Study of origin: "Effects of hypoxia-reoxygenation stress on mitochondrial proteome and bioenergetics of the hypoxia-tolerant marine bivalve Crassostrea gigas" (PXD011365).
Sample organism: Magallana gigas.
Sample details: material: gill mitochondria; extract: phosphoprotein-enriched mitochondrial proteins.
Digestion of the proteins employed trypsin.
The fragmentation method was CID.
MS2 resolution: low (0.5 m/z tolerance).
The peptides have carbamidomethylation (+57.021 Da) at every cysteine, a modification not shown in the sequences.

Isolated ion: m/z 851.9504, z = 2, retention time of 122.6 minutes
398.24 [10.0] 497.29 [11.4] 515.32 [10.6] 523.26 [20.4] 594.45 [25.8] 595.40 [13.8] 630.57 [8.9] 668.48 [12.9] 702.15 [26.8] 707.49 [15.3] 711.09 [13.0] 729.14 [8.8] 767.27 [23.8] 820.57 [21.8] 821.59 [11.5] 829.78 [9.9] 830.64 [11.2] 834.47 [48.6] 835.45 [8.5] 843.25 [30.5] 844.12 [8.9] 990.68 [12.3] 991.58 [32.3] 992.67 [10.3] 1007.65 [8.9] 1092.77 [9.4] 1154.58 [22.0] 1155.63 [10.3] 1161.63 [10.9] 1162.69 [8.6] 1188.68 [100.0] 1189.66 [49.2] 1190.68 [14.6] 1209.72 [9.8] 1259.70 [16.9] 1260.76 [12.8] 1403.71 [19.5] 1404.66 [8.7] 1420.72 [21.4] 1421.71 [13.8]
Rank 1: AVSWAPTGLLLATCSR, almost certain
Modified residues: only the fixed ones
Formula: C75H123N21O22S
Measured neutral mass: 1701.886 Da
Interpreted peaks:
398.24 [10.0][unassigned] 497.29 [11.4][b5-18] 515.32 [10.6][b5] 523.26 [20.4][y4] 594.45 [25.8][y5 or b6-18] 595.40 [13.8][unassigned] 630.57 [8.9][y12(2+)] 668.48 [12.9][unassigned] 702.15 [26.8][unassigned] 707.49 [15.3][y6] 711.09 [13.0][unassigned] 729.14 [8.8][unassigned] 767.27 [23.8][y14(2+)] 820.57 [21.8][y7] 821.59 [11.5][y7 isotope] 829.78 [9.9][unassigned] 830.64 [11.2][unassigned] 834.47 [48.6][unassigned] 835.45 [8.5][unassigned] 843.25 [30.5][p-18(2+)] 844.12 [8.9][unassigned] 990.68 [12.3][y9] 991.58 [32.3][unassigned] 992.67 [10.3][unassigned] 1007.65 [8.9][unassigned] 1092.77 [9.4][unassigned] 1154.58 [22.0][unassigned] 1155.63 [10.3][unassigned] 1161.63 [10.9][unassigned] 1162.69 [8.6][unassigned] 1188.68 [100.0][y11] 1189.66 [49.2][y11 isotope] 1190.68 [14.6][unassigned] 1209.72 [9.8][unassigned] 1259.70 [16.9][y12] 1260.76 [12.8][y12 isotope] 1403.71 [19.5][unassigned] 1404.66 [8.7][unassigned] 1420.72 [21.4][unassigned] 1421.71 [13.8][unassigned]